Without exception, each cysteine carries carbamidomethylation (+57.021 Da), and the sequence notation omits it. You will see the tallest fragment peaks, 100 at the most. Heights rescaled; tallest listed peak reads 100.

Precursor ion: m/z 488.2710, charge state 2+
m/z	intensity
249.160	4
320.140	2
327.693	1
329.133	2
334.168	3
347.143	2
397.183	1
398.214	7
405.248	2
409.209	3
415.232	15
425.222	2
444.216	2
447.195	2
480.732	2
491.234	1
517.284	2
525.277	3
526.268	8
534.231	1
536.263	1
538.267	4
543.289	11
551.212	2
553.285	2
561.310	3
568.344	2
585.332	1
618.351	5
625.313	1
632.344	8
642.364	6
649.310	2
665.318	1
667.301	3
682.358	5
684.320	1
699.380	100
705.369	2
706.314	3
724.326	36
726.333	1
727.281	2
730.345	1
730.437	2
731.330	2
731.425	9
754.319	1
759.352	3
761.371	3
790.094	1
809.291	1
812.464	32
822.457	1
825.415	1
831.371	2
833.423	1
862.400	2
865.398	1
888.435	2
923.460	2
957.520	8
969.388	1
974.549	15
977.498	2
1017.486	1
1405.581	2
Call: YLGVQPGNK
How sure: 99%
Modified residues: none; Molecular formula: C44H70N12O13; Explained intensity: 51%; Measured neutral mass: 974.527 Da
Ions assigned: 699.380 y7; 812.464 y8; 415.232 y4; 543.289 y5; 526.268 y5-NH3; 642.364 y6; 682.358 y7-NH3; 249.160 a2; 561.310 b5; 397.183 int. QPGN

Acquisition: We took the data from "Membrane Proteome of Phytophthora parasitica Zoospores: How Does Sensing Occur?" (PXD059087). Sample source (organism): Phytophthora nicotianae. The sample: material: zoospore flagella membrane fraction; time: zoospore stage; medium: V8 liquid medium, then 2% water agar for 7 days, zoospores released in water; extract: membrane-enriched (Mem-PER), SDS-PAGE gel band in-gel tryptic digest. The protein sample was treated with trypsin for digestion. The instrument was timsTOF Pro.